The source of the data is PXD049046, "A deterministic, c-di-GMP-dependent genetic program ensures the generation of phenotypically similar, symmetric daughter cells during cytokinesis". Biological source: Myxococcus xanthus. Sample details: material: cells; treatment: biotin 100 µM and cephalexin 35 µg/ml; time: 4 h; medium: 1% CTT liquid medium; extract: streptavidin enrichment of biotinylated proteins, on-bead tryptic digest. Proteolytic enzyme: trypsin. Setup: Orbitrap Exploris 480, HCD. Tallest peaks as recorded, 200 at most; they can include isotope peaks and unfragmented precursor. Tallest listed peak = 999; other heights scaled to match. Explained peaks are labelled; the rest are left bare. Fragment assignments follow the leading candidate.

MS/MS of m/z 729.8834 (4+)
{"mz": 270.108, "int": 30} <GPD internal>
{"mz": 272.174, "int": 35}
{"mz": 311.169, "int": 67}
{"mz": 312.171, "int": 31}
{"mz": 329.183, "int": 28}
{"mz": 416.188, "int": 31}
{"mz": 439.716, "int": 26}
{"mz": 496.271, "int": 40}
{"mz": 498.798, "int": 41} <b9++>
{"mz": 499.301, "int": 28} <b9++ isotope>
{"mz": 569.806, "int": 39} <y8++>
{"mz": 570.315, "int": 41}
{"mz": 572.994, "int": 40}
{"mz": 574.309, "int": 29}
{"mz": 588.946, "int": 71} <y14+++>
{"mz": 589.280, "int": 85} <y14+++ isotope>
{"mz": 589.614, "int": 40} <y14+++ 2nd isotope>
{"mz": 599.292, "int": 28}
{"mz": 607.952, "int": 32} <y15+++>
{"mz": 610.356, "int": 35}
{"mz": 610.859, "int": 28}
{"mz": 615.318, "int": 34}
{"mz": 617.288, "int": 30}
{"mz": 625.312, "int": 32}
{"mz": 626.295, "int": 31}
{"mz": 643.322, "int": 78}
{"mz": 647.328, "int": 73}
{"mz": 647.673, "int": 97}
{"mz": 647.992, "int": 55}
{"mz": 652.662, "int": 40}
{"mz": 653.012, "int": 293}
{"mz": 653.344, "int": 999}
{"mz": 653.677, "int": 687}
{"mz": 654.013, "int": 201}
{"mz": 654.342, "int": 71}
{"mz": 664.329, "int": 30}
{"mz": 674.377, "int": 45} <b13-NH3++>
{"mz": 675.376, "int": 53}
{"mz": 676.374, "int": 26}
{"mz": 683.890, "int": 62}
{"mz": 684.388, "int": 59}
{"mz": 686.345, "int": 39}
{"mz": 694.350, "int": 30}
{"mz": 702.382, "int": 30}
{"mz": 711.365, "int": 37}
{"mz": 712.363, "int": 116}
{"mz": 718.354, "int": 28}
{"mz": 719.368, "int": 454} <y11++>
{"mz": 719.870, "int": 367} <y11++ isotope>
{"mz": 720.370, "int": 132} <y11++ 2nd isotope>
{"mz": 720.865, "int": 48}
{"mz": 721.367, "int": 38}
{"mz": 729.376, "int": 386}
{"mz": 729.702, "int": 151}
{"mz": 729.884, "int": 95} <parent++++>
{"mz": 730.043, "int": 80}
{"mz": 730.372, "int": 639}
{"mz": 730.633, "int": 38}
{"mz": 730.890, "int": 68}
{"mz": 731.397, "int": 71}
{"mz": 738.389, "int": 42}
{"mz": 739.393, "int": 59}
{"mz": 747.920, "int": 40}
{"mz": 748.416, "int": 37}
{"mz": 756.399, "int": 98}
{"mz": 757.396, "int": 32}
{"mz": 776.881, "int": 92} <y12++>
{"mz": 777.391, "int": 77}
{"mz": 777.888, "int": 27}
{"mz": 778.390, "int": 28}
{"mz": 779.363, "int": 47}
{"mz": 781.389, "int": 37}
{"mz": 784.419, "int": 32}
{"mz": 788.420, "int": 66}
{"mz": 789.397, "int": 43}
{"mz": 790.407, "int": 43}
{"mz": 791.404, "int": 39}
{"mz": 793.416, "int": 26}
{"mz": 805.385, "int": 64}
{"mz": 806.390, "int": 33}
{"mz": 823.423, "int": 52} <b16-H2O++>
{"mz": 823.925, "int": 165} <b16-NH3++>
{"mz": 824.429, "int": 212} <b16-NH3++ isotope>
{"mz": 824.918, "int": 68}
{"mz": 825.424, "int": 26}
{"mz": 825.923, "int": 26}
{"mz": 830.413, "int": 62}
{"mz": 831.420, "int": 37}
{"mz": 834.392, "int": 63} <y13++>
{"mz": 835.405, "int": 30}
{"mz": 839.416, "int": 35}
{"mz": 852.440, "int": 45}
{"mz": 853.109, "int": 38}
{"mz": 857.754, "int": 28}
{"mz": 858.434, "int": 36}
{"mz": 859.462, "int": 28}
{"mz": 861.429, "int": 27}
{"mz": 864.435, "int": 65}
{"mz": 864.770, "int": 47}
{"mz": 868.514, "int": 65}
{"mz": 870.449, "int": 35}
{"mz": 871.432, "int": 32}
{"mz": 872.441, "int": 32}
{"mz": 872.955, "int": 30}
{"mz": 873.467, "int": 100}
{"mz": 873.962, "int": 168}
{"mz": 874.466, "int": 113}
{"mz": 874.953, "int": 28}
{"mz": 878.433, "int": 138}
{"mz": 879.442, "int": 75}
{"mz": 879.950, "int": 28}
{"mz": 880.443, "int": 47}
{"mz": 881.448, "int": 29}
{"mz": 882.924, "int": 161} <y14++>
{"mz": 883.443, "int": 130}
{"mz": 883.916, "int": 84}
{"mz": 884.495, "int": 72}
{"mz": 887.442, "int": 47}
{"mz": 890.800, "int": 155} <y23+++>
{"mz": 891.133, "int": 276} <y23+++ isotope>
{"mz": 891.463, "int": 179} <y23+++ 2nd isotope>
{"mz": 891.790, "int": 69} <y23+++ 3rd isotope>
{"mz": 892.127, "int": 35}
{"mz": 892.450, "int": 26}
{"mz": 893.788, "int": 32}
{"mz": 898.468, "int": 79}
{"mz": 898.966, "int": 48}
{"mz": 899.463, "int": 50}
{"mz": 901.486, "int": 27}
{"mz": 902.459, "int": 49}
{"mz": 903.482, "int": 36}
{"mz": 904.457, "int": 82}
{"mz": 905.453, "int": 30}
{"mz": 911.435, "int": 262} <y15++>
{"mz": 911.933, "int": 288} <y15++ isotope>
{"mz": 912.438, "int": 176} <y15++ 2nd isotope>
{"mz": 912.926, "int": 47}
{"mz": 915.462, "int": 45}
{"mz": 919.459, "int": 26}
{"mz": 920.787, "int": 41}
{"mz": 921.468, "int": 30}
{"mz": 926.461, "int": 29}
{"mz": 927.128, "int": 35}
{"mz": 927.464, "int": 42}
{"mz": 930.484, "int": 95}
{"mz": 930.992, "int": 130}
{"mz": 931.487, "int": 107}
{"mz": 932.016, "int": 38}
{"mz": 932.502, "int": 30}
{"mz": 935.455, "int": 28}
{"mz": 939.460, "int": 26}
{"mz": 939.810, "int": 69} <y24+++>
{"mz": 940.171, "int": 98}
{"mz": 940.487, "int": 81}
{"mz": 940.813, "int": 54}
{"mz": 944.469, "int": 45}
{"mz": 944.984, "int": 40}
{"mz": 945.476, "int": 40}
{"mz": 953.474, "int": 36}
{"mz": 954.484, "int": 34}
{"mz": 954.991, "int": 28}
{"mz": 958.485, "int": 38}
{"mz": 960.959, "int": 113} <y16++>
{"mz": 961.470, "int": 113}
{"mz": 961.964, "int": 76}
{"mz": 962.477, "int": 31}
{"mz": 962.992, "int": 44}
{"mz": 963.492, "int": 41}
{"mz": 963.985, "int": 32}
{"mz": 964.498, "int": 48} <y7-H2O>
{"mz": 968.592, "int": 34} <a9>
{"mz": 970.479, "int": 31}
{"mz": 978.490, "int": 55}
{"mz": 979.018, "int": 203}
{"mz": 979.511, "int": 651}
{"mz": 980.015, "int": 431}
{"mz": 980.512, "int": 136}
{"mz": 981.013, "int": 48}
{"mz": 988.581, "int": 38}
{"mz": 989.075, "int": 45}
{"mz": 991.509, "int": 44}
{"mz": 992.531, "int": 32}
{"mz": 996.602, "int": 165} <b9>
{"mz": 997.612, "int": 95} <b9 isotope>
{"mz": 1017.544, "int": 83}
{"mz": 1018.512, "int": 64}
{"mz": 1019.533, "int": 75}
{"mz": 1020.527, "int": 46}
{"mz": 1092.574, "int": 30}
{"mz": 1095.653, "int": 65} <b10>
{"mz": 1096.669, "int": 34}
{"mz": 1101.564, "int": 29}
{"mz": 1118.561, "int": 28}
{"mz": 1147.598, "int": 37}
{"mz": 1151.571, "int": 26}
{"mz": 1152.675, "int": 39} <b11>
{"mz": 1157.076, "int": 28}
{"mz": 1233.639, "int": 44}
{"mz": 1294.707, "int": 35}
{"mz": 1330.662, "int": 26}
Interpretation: VFNVRPGLIVGPDDPSDRFTYWPLR
Certainty: strong, 90%
Not ruled out: none found
Modifications: none
Formula: C136H202N36O36
Calculated mass: 2915.5082 Da
Matched intensity: 26%
Bonds covered: 9 of 24
Order not shown by the fragments: N3-I9, P15-D17, R18-R25